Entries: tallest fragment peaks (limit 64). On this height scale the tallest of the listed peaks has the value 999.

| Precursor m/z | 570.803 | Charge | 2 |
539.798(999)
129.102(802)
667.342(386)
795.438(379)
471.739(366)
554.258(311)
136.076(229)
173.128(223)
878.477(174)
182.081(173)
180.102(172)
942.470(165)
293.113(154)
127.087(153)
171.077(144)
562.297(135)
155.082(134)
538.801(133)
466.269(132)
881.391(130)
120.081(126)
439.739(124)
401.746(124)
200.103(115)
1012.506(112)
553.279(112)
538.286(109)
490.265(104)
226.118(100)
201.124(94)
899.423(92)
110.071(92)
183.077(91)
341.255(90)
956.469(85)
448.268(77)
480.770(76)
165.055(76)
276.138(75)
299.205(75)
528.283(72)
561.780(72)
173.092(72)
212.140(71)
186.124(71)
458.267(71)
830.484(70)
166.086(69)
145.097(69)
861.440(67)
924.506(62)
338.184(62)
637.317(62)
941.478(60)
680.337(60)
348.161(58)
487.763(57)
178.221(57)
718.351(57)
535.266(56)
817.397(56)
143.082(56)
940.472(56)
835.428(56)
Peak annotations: 182.081 y1 +Y; 899.423 y7; 1012.506 y8 +L; 341.255 b3 +KLV; 830.484 b7; 293.113 y2-H2O; 835.428 y7-CH4SO; 538.801 prec-CH4SO^2; 562.297 prec-NH3^2; 136.076 Imm-Y
Peptide call: KLVKDM[Oxidation]VEY
ID confidence: highly likely, 90%
Could also be: -
PTMs: oxidation on M6 | Formula: C51H85N11O16S | Calculated mass: 1139.5896 Da | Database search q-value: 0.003 | Protein: Afamin (AFM, P43652) | Position in protein: 65-73 | Taxon: Homo sapiens | Observed mass: 1139.591 Da

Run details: Organism(s): Homo sapiens. Conditions of this sample: extract: HLA-I bound peptides (immunoprecipitation). Protease: none. Spectra were acquired by HCD fragmentation; the instrument was Orbitrap Fusion Lumos.